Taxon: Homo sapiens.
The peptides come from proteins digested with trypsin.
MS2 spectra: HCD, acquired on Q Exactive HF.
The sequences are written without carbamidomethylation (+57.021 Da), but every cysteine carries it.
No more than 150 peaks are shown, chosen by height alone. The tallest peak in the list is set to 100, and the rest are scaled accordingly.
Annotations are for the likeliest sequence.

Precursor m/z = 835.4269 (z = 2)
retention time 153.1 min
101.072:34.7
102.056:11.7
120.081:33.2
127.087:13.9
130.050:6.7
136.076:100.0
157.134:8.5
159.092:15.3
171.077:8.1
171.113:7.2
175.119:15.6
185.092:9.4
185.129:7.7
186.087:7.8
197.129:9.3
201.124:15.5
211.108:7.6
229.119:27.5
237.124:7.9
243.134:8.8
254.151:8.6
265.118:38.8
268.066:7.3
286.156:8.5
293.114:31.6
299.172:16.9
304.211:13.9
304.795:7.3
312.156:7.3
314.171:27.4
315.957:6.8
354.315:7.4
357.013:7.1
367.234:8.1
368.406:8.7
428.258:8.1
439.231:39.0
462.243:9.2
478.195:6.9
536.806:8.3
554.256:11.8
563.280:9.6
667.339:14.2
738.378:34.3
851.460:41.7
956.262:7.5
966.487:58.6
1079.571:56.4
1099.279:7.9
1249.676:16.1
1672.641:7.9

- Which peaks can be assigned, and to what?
  m/z 175.119: y1 +R
m/z 439.231: y3 +TY
m/z 554.256: y4 +D
m/z 667.339: y5 +I
m/z 738.378: y6 +A
m/z 851.460: y7 +L
m/z 966.487: y8 +D
m/z 1079.571: y9 +I
m/z 1249.676: y11 +GL
m/z 293.114: b2 +YE
m/z 478.195: b4 +QG
m/z 265.118: a2
m/z 157.134: internal LA-CO
m/z 171.113: internal GL
m/z 185.129: internal LA
m/z 186.087: internal QG
m/z 201.124: internal ID-CO
m/z 229.119: internal ID
m/z 299.172: internal QGL
m/z 101.072: imm Q
m/z 102.056: imm E
m/z 136.076: imm Y

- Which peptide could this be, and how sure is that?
  YEQGLIDLAIDTYR
Assignment confidence: 99%

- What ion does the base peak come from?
  mz=136.076; ion=imm Y; description=the immonium ion of tyrosine

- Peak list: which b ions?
  b2 and b4.

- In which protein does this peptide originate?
  UDP-N-acetylglucosamine--peptide N-acetylglucosaminyltransferase 110 kDa subunit (OGT, O15294), residues 270 to 283.

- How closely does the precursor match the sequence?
  The mass error is +2.0 ppm, as the calculated m/z is 835.4252.